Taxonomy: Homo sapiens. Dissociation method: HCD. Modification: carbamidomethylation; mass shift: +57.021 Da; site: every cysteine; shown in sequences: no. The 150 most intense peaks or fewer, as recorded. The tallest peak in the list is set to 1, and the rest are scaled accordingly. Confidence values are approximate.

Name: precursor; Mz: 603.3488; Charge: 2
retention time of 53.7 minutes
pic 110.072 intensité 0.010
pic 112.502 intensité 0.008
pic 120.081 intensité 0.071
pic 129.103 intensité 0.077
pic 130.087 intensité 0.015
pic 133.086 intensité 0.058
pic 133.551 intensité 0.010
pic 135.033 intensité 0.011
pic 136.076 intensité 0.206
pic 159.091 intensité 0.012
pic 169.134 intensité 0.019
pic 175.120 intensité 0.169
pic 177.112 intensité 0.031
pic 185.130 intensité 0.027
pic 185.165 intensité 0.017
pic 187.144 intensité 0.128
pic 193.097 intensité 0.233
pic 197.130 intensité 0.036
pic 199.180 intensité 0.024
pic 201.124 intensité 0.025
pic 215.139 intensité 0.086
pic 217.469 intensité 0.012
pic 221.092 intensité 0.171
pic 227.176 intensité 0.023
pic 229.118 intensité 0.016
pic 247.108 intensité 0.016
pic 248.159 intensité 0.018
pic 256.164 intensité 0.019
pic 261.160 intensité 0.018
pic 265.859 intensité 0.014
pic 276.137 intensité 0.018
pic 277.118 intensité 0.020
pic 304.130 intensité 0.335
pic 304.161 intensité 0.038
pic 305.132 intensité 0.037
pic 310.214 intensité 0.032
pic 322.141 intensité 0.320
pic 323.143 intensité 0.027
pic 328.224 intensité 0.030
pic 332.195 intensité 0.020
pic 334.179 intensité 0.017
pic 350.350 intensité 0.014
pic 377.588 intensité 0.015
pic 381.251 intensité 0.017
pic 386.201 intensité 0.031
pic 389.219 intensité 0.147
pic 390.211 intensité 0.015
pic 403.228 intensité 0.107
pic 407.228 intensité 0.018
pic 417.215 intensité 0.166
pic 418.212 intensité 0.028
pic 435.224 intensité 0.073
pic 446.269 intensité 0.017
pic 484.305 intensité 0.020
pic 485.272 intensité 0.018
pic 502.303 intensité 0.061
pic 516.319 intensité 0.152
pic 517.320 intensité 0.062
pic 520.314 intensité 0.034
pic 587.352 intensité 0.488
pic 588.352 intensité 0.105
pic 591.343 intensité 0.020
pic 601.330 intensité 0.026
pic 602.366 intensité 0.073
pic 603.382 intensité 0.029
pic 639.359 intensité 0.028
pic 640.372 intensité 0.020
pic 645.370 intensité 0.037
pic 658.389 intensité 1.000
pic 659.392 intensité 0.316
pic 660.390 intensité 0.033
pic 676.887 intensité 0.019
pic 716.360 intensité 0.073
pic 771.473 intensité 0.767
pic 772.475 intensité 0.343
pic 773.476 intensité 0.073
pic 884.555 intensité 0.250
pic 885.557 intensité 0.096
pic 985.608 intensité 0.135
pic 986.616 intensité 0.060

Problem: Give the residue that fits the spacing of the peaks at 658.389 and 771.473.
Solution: The gap comes to 113.084. The residue that fits is leucine or isoleucine (L/I), residue mass 113.084.

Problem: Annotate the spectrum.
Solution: y_1 +R at 175.120, y_2 +E at 304.161, y_3 +V at 403.228, y_4 +I at 516.319, y_5 +A at 587.352, y_6 +A at 658.389, y_7 +L at 771.473, y_8 +L at 884.555, y_9 +T at 985.608, b_2 +GY at 221.092, b_3 +T at 322.141, b_4 +L at 435.224, y_3-17 at 386.201, y_6-18 at 640.372, y_9-18^2 at 484.305, b_3-18 at 304.130, b_4-18 at 417.215, b_6-18 at 601.330, a_2 at 193.097, a_4 at 407.228, internal LA at 185.130, internal TL-28 at 187.144, internal TL-18 at 197.130, internal LL-28 at 199.180, internal VE-28 at 201.124, internal TL at 215.139, internal LL at 227.176, internal VE at 229.118, internal LAA at 256.164, internal TLL-18 at 310.214, internal TLL at 328.224, immonium Y at 136.076, b_3-18 M+1 at 305.132, b_3 M+1 at 323.143, y_4 M+1 at 517.320, y_5 M+1 at 588.352, y_6 M+1 at 659.392, y_6 M+2 at 660.390, y_7 M+1 at 772.475, y_7 M+2 at 773.476, y_8 M+1 at 885.557, y_9 M+1 at 986.616

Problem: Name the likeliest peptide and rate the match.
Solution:
- GYTLLAAIVER [high, 99%]